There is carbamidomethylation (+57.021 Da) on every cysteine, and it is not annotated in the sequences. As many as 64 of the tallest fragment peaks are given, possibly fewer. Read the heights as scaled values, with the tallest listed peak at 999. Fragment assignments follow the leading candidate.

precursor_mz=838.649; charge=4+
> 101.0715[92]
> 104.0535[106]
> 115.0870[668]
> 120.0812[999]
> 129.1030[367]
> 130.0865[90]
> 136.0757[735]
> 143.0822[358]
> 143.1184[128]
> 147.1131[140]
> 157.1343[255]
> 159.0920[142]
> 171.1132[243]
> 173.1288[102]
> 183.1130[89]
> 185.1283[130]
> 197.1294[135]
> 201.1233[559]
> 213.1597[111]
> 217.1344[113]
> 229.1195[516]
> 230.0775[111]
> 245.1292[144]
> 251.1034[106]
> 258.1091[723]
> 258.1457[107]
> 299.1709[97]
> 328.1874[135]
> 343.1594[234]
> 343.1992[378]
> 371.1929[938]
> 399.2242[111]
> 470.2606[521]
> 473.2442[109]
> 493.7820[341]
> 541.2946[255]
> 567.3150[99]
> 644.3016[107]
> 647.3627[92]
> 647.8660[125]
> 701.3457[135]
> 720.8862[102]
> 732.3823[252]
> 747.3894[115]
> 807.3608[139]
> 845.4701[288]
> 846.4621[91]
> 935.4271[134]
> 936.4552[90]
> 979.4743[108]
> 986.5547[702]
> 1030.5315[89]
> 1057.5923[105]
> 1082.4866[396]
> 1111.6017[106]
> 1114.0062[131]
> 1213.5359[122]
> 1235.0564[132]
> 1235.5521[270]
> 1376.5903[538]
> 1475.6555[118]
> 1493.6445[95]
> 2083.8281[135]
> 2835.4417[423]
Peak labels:
- Q immonium, 101.0715
- M immonium, 104.0535
- a1, 115.0870
- F immonium, 120.0812
- y1-H2O, 129.1030
- y1-NH3, 130.0865
- Y immonium, 136.0757
- b1, 143.0822
- int. VA-CO, 143.1184
- y1, 147.1131
- int. AI-CO, 157.1343
- int. VA, 171.1132
- int. AI, 185.1283
- int. DI-CO, 201.1233
- int. IV, 213.1597
- int. PF-CO, 217.1344
- int. DI, 229.1195
- int. ND, 230.0775
- int. PF, 245.1292
- b2, 258.1091
- int. AIN, 299.1709
- int. DIV, 328.1874
- int. IND, 343.1594
- a3, 343.1992
- b3, 371.1929
- int. DIVA, 399.2242
- b4, 470.2606
- b5, 541.2946
- y6, 644.3016
- y7, 807.3608
- y8, 935.4271
- y9, 1082.4866
- y10, 1213.5359
- y20^2, 1235.0564
- y20^2 iso1, 1235.5521
- y11, 1376.5903
- y12, 1475.6555
Best candidate: (carb)-VDIVAINDPFIDLNYMVYMFQYDSTHGK, 99%
PTMs: carbamylation on the N-terminus
Chemical formula: C153H223N35O46S2
Protein match: Glyceraldehyde-3-phosphate dehydrogenase (GAPDH, P04406)
Protein positions: 28-55
Measured neutral mass: 3350.567 Da
Order taken from the database: I6-D8, P9-M16, D23-G27

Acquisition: The sample under study is from Homo sapiens. Proteins were cut into peptides with trypsin. Peptide fragmentation: HCD.